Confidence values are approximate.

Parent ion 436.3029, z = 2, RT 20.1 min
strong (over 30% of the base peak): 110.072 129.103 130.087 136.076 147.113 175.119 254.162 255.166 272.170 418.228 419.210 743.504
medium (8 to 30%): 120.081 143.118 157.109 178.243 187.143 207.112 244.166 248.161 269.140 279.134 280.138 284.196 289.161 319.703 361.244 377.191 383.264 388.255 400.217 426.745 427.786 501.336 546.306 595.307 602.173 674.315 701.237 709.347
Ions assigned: {"y1-H2O": 129.103, "y1": 147.113, "y1-NH3": 130.087, "y7": 743.504, "y2": 248.161, "precursor-NH3 2+": 427.786, "y3": 361.244}
Top candidate: KGIIVITK
Probability correct: 99%
Modified residues: none
Precursor error: +1.2 ppm
Share of listed intensity explained: 25%
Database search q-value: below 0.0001
Protein match: Selenocysteine-specific elongation factor (selB, Q46455)
Protein positions: 109-116
Measured neutral mass: 870.591 Da

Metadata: The sample under study is from Moorella thermoacetica ATCC 39073. The sample: strain: ATCC 39073. Protease: trypsin. Peptides were fragmented with HCD and the spectra were recorded on Orbitrap Fusion Lumos.